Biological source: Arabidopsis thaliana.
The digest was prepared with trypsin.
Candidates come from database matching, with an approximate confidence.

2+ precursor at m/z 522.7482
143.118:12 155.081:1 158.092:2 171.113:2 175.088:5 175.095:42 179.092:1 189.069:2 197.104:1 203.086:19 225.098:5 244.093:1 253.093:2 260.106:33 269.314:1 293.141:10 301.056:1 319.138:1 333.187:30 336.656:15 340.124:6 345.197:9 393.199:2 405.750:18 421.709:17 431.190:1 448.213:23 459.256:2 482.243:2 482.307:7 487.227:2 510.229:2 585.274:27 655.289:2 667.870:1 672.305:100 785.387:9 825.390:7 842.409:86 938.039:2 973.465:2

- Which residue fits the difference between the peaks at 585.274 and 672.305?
  A residue mass of 87.032, that of serine (S), matches the observed gap of 87.031.

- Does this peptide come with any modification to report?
  Nope.

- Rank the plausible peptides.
  AMGISHDSAR
How sure: near certain, 99%

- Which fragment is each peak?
  143.118  internal GI-CO
158.092  y1-NH3
171.113  internal GI
175.088  a2
189.069  internal MG
197.104  internal SH-CO
203.086  b2
225.098  internal SH
253.093  internal HD
260.106  b3
293.141  y5 2+
333.187  y3
336.656  y6 2+
340.124  internal SHD
393.199  y7 2+
421.709  y8 2+
431.190  y4-NH3
448.213  y4
487.227  y9 2+
585.274  y5
672.305  y6
785.387  y7
825.390  y8-NH3
842.409  y8